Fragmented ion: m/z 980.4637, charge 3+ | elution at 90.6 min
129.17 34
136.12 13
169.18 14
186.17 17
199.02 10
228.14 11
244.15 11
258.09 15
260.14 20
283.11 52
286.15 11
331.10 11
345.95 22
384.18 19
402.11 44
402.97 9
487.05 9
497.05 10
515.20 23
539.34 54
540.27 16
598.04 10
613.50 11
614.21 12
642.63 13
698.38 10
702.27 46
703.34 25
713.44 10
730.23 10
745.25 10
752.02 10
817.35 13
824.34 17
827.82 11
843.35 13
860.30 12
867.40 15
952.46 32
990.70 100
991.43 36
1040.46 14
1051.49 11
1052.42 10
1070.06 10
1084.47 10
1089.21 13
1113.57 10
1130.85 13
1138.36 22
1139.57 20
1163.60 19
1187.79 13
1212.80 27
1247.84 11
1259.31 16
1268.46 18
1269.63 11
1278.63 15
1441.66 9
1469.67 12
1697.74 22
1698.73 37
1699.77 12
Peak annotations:
m/z 136.12: imm Y
m/z 258.09: b6 2+
m/z 260.14: b3
m/z 331.10: b4
m/z 384.18: b5-H2O
m/z 402.11: b5
m/z 402.97: b5 isotope
m/z 515.20: b6
m/z 539.34: y5
m/z 540.27: y5 isotope
m/z 614.21: b7
m/z 702.27: y6
m/z 703.34: y6 isotope
m/z 817.35: y7
m/z 827.82: b17-NH3 2+ or b17-H2O 2+
m/z 860.30: b9
m/z 990.70: y18 2+
m/z 1040.46: y19 2+
m/z 1051.49: y9
m/z 1113.57: b12
m/z 1212.80: y22 2+
m/z 1469.67: y13 or b15
m/z 1697.74: y15
Matches:
* SGDAAIVDMVPGKPMCVESFSDYPPLGR with an M+1 precursor (prob. 50%)
Neutral mass: 2938.369 Da (M+1 peak)

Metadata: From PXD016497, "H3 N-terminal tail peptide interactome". The sample was taken from Xenopus laevis. The study asks why the histone variant H3.3, and in particular its serine 31, is required for Xenopus gastrulation. Biotinylated H3.3 N-terminal tail peptides (wild type, S31A, phospho-mimic S31D) were used as baits in pull-downs from interphase or mitotic Xenopus egg extracts to identify proteins attracted or repelled by the S31 change. The sample: material: egg extract; extract: biotinylated H3.3 N-terminal tail peptide pull-down, streptavidin beads. The protein sample was treated with trypsin for digestion. Instrument used: Orbitrap Fusion. Fragmentation used: HCD. The fragment scans are low resolution (about ±0.5 m/z).